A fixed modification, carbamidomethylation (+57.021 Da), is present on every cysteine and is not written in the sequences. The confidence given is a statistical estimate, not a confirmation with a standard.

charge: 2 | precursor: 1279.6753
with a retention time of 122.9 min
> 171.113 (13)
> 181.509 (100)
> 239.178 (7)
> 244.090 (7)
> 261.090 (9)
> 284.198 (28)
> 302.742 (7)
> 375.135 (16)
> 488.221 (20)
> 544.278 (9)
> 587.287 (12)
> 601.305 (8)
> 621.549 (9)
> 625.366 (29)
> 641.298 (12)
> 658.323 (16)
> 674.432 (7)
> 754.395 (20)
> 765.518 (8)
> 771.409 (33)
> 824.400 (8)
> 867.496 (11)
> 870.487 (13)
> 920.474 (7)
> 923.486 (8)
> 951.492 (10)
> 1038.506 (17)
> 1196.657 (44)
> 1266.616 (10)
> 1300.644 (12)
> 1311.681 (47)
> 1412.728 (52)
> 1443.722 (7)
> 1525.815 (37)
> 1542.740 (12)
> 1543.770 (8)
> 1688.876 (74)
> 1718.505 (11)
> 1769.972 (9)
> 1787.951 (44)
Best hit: AVLMENIVYLTN[Deamidated]SLELEHIEVK (prob. 99%)
Mods: deamidation on N12
Chemical formula: C115H188N26O37S
Theoretical neutral mass: 2557.3349 Da
Cleavages seen: 12 of 21
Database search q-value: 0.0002
Taxon: Homo sapiens
Precursor neutral mass: 2557.336 Da
Order not shown by the fragments: A1-V2, M4-E5, S13-E15, L16-E17, H18-K22
Peak annotations:
> 171.113 (13) "b2"
> 181.509 (100) "unassigned"
> 239.178 (7) "unassigned"
> 244.090 (7) "unassigned"
> 261.090 (9) "internal-ME"
> 284.198 (28) "b3"
> 302.742 (7) "unassigned"
> 375.135 (16) "internal-MEN"
> 488.221 (20) "internal-LMEN"
> 544.278 (9) "b5"
> 587.287 (12) "unassigned"
> 601.305 (8) "unassigned"
> 621.549 (9) "unassigned"
> 625.366 (29) "y5"
> 641.298 (12) "b6-17"
> 658.323 (16) "b6"
> 674.432 (7) "unassigned"
> 754.395 (20) "unassigned"
> 765.518 (8) "unassigned"
> 771.409 (33) "b7"
> 824.400 (8) "unassigned"
> 867.496 (11) "y7"
> 870.487 (13) "b8"
> 920.474 (7) "unassigned"
> 923.486 (8) "unassigned"
> 951.492 (10) "unassigned"
> 1038.506 (17) "unassigned"
> 1196.657 (44) "y10"
> 1266.616 (10) "unassigned"
> 1300.644 (12) "unassigned"
> 1311.681 (47) "y11"
> 1412.728 (52) "y12"
> 1443.722 (7) "unassigned"
> 1525.815 (37) "y13"
> 1542.740 (12) "unassigned"
> 1543.770 (8) "unassigned"
> 1688.876 (74) "y14"
> 1718.505 (11) "unassigned"
> 1769.972 (9) "unassigned"
> 1787.951 (44) "y15"

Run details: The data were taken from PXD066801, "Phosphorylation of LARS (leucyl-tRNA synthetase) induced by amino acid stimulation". This sample is of Homo sapiens origin. Conditions of this sample: strain: HEK293T; material: cells; genotype: overexpression of FLAG-tagged LARS; extract: anti-FLAG affinity purification, in-gel digest of LARS band. Proteins were cut into peptides with trypsin. Recorded on Orbitrap Eclipse.